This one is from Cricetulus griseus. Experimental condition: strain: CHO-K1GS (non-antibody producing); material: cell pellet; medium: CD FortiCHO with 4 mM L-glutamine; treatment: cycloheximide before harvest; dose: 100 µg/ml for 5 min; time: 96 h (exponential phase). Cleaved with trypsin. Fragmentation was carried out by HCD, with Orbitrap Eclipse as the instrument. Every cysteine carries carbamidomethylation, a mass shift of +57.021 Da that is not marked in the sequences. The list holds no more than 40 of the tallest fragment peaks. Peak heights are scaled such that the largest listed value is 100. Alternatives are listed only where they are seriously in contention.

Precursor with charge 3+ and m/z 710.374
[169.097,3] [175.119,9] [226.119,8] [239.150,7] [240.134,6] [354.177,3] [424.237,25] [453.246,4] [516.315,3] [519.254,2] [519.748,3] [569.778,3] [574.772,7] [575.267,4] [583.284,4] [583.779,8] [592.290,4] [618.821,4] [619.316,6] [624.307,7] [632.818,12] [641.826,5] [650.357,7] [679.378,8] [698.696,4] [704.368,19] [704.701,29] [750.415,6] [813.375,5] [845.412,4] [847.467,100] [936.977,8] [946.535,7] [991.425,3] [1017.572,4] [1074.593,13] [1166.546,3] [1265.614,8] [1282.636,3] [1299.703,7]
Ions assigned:
y1 +R: 175.12
y4 +LLD: 516.32
y5 +Y: 679.38
y6 +A: 750.42
y7 +P: 847.47
y7^2: 424.24
y8 +V: 946.54
y9 +A: 1017.57
y10 +G: 1074.59
y12 +PQ: 1299.70
y12^2: 650.36
y17^2: 936.98
b11^2: 592.29
b12 +V: 1282.64
b12^2: 641.83
b2-H2O: 239.15
b2-NH3: 240.13
b3-NH3: 354.18
b7-NH3: 813.38
b9-H2O^2: 519.25
b9-NH3^2: 519.75
b11-NH3: 1166.55
b11-H2O^2: 583.28
b11-NH3^2: 583.78
b12-NH3: 1265.61
b12-H2O^2: 632.82
precursor-H2O^3: 704.37
precursor-NH3^3: 704.70
internal-PA: 169.10
internal-PQ: 226.12
internal-PQGAV: 453.25
Proposed peptide: QKNDDKTPQGAVPAYLLDR
Reliability: 0.99
Close rivals: none found
PTMs: none | Molecular formula: C92H149N27O31 | Calculated mass: 2128.0913 Da | Share of listed intensity explained: 89% | Backbone bonds with an ion: 10 of 18 | Measured neutral mass: 2128.100 Da